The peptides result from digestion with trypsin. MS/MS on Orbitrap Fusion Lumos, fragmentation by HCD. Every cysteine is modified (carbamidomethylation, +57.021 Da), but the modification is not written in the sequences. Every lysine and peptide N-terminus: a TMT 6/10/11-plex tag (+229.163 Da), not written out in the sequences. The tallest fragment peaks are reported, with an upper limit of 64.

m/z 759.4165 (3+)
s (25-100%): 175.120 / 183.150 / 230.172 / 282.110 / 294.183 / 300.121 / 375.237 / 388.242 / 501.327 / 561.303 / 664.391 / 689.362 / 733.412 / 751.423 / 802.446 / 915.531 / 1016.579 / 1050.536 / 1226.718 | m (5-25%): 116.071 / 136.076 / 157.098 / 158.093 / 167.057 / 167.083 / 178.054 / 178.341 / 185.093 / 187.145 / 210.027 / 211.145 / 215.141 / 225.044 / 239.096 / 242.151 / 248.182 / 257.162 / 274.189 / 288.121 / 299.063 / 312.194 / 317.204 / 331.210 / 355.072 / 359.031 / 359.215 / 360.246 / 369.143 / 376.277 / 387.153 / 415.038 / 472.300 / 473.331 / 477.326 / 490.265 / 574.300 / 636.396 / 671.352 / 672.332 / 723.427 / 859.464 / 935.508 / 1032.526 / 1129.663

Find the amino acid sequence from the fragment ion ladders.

A precursor at m/z 759.4165 with charge 3+ means a neutral mass of 2275.228 Da.

y ions, from the C-terminus, starting at water plus a proton (19.018):
y1 175.120: +156.102 = R
y2 274.189: +99.069 = V
y3 375.237: +101.048 = T
y4 490.265: +115.028 = D
y5 561.303: +71.038 = A
y6 689.362: +128.059 = Q
y7 802.446: +113.084 = L/I
y8 915.531: +113.085 = L/I
y9 1016.579: +101.048 = T
y10 1129.663: +113.084 = L/I
y11 1226.718: +97.055 = P
The last y ion falls 1049.52 short of MH+, which corresponds to an unassigned stretch

Reading from the N-terminal end, the b series starts at a proton (1.007):
b1 317.204: +316.197 = S with the terminal +229.16
b2 388.242: +71.038 = A
b3 501.327: +113.085 = L/I
b4 664.391: +163.064 = Y
b5 751.423: +87.032 = S
b7 935.508: +184.085 = possibly P + S
b8 1050.536: +115.028 = D

These singly charged ions give only part of the sequence: SALYS[gap 184.085]DPLTLLQADTVR. L is written for L/I.

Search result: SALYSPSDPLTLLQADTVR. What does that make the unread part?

The gap of 184.085 is PS, calculated 184.085.
The whole peptide comes to 2275.226 Da, against 2275.228 measured.

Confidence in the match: 0.99
Marked peaks: 501.327 (b3) | 664.391 (b4) | 751.423 (b5) | 1050.536 (b8) | 375.237 (y3) | 802.446 (y7) | 388.242 (b2) | 294.183 (PLT-H2O internal) | 1016.579 (y9) | 689.362 (y6) | 183.150 (PL-CO internal) | 175.120 (y1) | 230.172 (tag ion) | 915.531 (y8) | 300.121 (PSD internal) | 561.303 (y5) | 282.110 (PSD-H2O internal) | 1226.718 (y11) | 733.412 (b5-H2O) | 211.145 (PL internal) | 473.331 (a3) | 317.204 (b1) | 636.396 (a4) | 312.194 (PLT internal) | 187.145 (LT-CO internal) | 935.508 (b7) | 215.141 (LT internal) | 136.076 (imm Y) | 490.265 (y4) | 360.246 (a2) | 1129.663 (y10) | 1032.526 (b8-H2O) | 672.332 (y6-NH3) | 185.093 (SP internal) | 723.427 (a5) | 242.151 (LQ internal) | 387.153 (SPSD internal) | 274.189 (y2) | 158.093 (y1-NH3) | 671.352 (y6-H2O) | 157.098 (SP-CO internal) | 167.083 (SP-H2O internal) | 257.162 (y2-NH3) | 288.121 (ADT internal)